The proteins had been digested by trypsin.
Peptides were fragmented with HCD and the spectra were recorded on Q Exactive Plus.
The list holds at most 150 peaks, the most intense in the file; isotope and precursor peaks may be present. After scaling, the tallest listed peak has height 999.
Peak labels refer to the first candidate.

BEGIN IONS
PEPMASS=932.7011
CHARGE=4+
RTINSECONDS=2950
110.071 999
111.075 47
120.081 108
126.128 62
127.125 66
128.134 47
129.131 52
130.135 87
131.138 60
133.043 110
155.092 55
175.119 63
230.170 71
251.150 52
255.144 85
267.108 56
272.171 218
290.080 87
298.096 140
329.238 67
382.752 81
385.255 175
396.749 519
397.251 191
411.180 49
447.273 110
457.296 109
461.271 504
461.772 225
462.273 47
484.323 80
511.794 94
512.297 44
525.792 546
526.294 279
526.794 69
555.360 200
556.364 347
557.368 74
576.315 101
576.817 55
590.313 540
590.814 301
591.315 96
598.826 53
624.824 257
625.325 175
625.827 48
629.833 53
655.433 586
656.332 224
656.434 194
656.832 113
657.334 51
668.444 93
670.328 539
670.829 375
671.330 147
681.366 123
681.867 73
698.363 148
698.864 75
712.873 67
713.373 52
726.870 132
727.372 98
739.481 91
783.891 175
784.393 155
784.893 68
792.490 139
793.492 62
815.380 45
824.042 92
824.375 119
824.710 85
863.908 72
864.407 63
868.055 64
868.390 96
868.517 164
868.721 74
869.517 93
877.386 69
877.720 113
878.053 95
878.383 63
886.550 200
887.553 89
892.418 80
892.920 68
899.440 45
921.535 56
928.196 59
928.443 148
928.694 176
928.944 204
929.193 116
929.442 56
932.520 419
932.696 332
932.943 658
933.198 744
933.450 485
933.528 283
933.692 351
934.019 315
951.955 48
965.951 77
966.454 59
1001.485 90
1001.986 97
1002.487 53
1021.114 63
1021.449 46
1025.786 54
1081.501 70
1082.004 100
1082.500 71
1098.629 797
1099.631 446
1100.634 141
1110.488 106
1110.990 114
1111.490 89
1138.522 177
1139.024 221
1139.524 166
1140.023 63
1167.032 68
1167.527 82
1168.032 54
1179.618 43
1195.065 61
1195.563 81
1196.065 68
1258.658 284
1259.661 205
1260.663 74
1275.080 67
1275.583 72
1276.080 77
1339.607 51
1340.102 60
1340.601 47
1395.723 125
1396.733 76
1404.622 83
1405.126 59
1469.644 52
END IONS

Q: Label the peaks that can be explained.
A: 175.119 [y1 +R]; 272.171 [y2 +P]; 385.255 [y3 +L]; 484.323 [y4 +V]; 555.360 [y5 +A]; 668.444 [y6 +I]; 739.481 [y7 +A]; 886.550 [y8 +F]; 1098.629 [y10 +PD]; 1258.658 [y11 +C(+57.02)]; 629.833 [y11 2+]; 1395.723 [y12 +H]; 698.363 [y12 2+]; 899.440 [y15 2+ +C(+57.02)EL]; 1001.485 [y17 2+ +GF]; 1081.501 [y18 2+ +C(+57.02)]; 1138.522 [y19 2+ +N]; 1195.065 [y20 2+ +I]; 1275.080 [y21 2+ +C(+57.02)]; 1339.607 [y22 2+ +E]; 329.238 [b1 +(+229.16)-V]; 457.296 [b2 +Q]; 556.364 [b3 +V]; 655.433 [b4 +V]; 792.490 [b5 +H]; 396.749 [b5 2+]; 921.535 [b6 +E]; 461.271 [b6 2+]; 525.792 [b7 2+ +E]; 1179.618 [b8 +E]; 590.313 [b8 2+]; 670.328 [b9 2+ +C(+57.02)]; 726.870 [b10 2+ +I]; 783.891 [b11 2+ +N]; 863.908 [b12 2+ +C(+57.02)]; 892.418 [b13 2+ +G]; 965.951 [b14 2+ +F]; 1110.488 [b16 2+ +C(+57.02)E]; 1167.032 [b17 2+ +L]; 824.042 [b18 3+ +H]; 877.386 [b19 3+ +C(+57.02)]; 255.144 [y2-NH3]; 928.196 [p-H2O 4+]; 928.443 [p-NH3 4+]; 932.696 [p 4+]; 251.150 [internal-LH]; 267.108 [internal-HE]; 290.080 [internal-EC(+57.02)]; 298.096 [internal-HC(+57.02)]; 411.180 [internal-LHC(+57.02)]; 110.071 [imm(H)]; 120.081 [imm(F)]; 133.043 [imm(C(cam))]; 230.170 [tag ion]; 126.128 [reporter]; 127.125 [reporter]; 128.134 [reporter]; 129.131 [reporter]; 130.135 [reporter]; 131.138 [reporter]; 111.075 [imm(H) 13C]; 397.251 [b5 2+ 13C]; 461.772 [b6 2+ 13C]; 462.273 [b6 2+ 13C2]; 526.294 [b7 2+ 13C]; 526.794 [b7 2+ 13C2]; 557.368 [b3 13C]; 590.814 [b8 2+ 13C]; 591.315 [b8 2+ 13C2]; 656.434 [b4 13C]; 670.829 [b9 2+ 13C]; 671.330 [b9 2+ 13C2]; 698.864 [y12 2+ 13C]; 727.372 [b10 2+ 13C]; 784.393 [b11 2+ 13C]; 784.893 [b11 2+ 13C2]; 793.492 [b5 13C]; 824.375 [b18 3+ 13C]; 824.710 [b18 3+ 13C2]; 864.407 [b12 2+ 13C]; 877.720 [b19 3+ 13C]; 878.053 [b19 3+ 13C2]; 878.383 [b19 3+ 13C3]; 887.553 [y8 13C]; 892.920 [b13 2+ 13C]; 928.694 [p-NH3 4+ 13C]; 928.944 [p-NH3 4+ 13C2]; 929.193 [p-NH3 4+ 13C3]; 932.943 [p 4+ 13C]; 933.198 [p 4+ 13C2]; 933.450 [p 4+ 13C3]; 966.454 [b14 2+ 13C]; 1001.986 [y17 2+ 13C]; 1002.487 [y17 2+ 13C2]; 1082.004 [y18 2+ 13C]; 1082.500 [y18 2+ 13C2]; 1099.631 [y10 13C]; 1100.634 [y10 13C2]; 1110.990 [b16 2+ 13C]; 1111.490 [b16 2+ 13C2]; 1139.024 [y19 2+ 13C]; 1139.524 [y19 2+ 13C2]; 1140.023 [y19 2+ 13C3]; 1167.527 [b17 2+ 13C]; 1168.032 [b17 2+ 13C2]; 1195.563 [y20 2+ 13C]; 1196.065 [y20 2+ 13C2]; 1259.661 [y11 13C]; 1260.663 [y11 13C2]; 1275.583 [y21 2+ 13C]; 1276.080 [y21 2+ 13C2]; 1340.102 [y22 2+ 13C]; 1340.601 [y22 2+ 13C2]; 1396.733 [y12 13C]

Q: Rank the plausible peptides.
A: (+229.16)-VQVVHEEEC(+57.02)INC(+57.02)GFC(+57.02)ELHC(+57.02)PDFAIAVLPR 99%